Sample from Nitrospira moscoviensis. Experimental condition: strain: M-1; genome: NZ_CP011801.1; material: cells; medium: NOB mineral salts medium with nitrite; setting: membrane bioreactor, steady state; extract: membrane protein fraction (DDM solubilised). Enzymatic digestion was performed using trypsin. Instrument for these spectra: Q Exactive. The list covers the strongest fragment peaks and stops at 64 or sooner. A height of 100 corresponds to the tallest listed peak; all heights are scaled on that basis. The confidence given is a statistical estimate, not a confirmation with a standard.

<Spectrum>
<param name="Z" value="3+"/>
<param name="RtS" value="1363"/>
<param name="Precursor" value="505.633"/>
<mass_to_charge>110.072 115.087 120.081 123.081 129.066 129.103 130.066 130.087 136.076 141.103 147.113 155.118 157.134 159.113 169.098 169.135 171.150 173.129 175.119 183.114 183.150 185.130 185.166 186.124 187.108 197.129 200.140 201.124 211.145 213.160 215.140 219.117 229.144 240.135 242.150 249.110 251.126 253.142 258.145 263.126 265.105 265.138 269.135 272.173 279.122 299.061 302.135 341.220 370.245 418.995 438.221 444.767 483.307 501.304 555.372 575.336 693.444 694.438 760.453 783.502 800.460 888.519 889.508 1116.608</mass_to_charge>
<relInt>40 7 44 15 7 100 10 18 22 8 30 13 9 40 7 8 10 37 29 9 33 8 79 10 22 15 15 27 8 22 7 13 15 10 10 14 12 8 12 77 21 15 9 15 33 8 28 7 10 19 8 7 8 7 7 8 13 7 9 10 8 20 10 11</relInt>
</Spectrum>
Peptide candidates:
#1 VLSVDLGAGKVTVEK: 99%
Chemical formula: C67H119N17O22
Calculated mass: 1513.8716 Da
Bonds covered: 7 of 14
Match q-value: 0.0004
From protein: Large ribosomal subunit protein uL24 (rplX, A0A0K2G9M7)
Protein positions: 33-47
Taxon: Nitrospira moscoviensis
Stretches of unproven order: V1-L2, S3-V4, G7-A8, G9-K10, V11-E14
Interpreted peaks: y1-H2O = 129.10 | a2 = 185.17 | y1 = 147.11 | b2 = 213.16 | y9 = 888.52 | y1-NH3 = 130.09 | y2-H2O = 258.15 | y11 = 1116.61 | y2-NH3 2+ = 130.07 | y7 = 760.45 | y5 = 575.34 | y10 2+ = 501.30 | y9 2+ = 444.77